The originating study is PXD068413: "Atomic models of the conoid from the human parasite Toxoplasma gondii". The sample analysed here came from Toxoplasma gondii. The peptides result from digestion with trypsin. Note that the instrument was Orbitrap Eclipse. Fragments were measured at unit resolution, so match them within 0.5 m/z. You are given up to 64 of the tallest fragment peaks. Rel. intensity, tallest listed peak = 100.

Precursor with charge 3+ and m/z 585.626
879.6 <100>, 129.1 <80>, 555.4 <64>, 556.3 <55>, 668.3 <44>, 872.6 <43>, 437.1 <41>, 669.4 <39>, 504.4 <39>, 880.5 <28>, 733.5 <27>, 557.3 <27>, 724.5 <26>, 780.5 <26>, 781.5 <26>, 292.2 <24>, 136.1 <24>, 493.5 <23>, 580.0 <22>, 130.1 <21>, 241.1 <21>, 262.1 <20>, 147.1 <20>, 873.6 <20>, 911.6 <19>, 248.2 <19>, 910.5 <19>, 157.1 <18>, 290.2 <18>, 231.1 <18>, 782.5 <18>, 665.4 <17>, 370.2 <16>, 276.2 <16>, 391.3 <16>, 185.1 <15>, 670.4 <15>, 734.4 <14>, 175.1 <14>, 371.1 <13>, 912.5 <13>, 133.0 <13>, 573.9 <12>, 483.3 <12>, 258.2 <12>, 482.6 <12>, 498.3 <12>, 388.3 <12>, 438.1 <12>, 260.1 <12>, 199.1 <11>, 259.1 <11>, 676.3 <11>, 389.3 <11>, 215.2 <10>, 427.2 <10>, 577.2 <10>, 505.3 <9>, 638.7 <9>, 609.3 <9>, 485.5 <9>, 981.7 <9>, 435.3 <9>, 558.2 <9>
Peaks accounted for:
129.1: y1-H2O
733.5: y13++
724.5: y6 or y13-H2O++
136.1: imm(Y)
580.0: precursor-H2O+++
262.1: a2
147.1: y1
248.2: y2
290.2: b2
231.1: y2-NH3 or b4++
133.0: a1
573.9: b10++
676.3: y12++
609.3: y5
981.7: y8
Putative peptide: C[+57.0215]ENGLTVEKDVYVTK
Match confidence: firm, 99%
Runners-up: -
Modified residues: carbamidomethylation on C1
Chemical formula: C75H123N19O27S
Explained intensity: 24%
Backbone bonds with an ion: 6 of 14
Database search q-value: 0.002
From protein: Uncharacterized protein (TGME49_231410, A0A125YYF7)
Protein's organism: Toxoplasma gondii
Order not shown by the fragments: C1-E2, G4-V7, E8-D10, V11-V13